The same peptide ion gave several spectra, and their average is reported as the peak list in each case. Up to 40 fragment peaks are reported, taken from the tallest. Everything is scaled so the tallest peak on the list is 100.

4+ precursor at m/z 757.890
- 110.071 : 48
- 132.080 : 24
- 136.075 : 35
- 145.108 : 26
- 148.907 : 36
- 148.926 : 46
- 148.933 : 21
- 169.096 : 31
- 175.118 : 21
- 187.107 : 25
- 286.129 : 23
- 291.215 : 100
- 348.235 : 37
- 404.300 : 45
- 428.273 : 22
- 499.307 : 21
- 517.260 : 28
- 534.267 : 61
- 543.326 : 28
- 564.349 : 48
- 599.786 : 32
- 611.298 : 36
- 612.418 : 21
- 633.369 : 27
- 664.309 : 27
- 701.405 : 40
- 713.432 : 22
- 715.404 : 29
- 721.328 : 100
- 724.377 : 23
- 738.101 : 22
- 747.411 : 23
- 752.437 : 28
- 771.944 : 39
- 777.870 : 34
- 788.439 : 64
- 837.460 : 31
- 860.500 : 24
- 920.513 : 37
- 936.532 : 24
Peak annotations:
imm(H)	110.071
imm(Y)	136.075
cleaved tag	145.108
y1+	175.118
b6++	534.267
y4+	564.349
b7++	599.786
b8++	664.309
y5+	701.405
b9++	721.328
b10++	777.870
y6+	788.439
Possible peptides:
1. [iTRAQ4plex]-DYNK[iTRAQ4plex]EEMENIIMTDLLSHYILR: probable, 90%
Theoretical neutral mass: 3027.5289 Da
Intensity explained: 38%
Cleavages seen: 9 of 21
Residues the ladder does not order: D1-E6, I11-L16, Y19-L21

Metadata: Organism of origin: Plasmodium falciparum. Fragmentation was carried out by HCD.